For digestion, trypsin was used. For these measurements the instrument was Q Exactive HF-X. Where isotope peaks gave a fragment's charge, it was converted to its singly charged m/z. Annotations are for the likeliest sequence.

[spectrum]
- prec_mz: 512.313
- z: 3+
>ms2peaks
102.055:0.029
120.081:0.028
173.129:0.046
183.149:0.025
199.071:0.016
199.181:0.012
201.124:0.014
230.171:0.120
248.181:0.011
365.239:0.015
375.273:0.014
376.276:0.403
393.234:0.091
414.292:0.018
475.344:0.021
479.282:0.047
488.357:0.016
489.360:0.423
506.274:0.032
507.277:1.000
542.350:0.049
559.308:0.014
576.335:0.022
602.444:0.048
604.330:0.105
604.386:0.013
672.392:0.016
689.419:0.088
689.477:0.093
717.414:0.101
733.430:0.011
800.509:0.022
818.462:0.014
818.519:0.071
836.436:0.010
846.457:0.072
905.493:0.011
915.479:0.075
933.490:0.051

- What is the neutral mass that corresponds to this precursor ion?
  It comes to 1533.917 Da, via (m/z − 1.00728) × 3.

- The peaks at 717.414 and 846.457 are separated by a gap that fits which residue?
  gap=129.043; residue=glutamate (E); residue mass=129.043

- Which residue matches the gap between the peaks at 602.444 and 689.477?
  The residue matching the gap of 87.033 is serine (S), residue mass 87.032.

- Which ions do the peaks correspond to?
  m/z 102.055: imm. E
m/z 173.129: internal SL-CO
m/z 201.124: internal SL
m/z 230.171: tag ion
m/z 365.239: a1
m/z 376.276: y1
m/z 393.234: b1
m/z 479.282: a2
m/z 489.360: y2
m/z 507.277: b2
m/z 576.335: a3
m/z 602.444: y3
m/z 604.330: b3
m/z 689.419: a4
m/z 689.477: y4
m/z 717.414: b4
m/z 800.509: y5-H2O
m/z 818.462: a5
m/z 818.519: y5
m/z 846.457: b5
m/z 905.493: a6
m/z 915.479: b6-H2O
m/z 933.490: b6

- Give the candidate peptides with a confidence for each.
  [TMT6plex]-YNPLESLIK[TMT6plex] (99%)

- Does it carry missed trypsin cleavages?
  No missed sites.

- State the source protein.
  Gastrokine-2 (GKN2, Q86XP6), residues 120 to 128.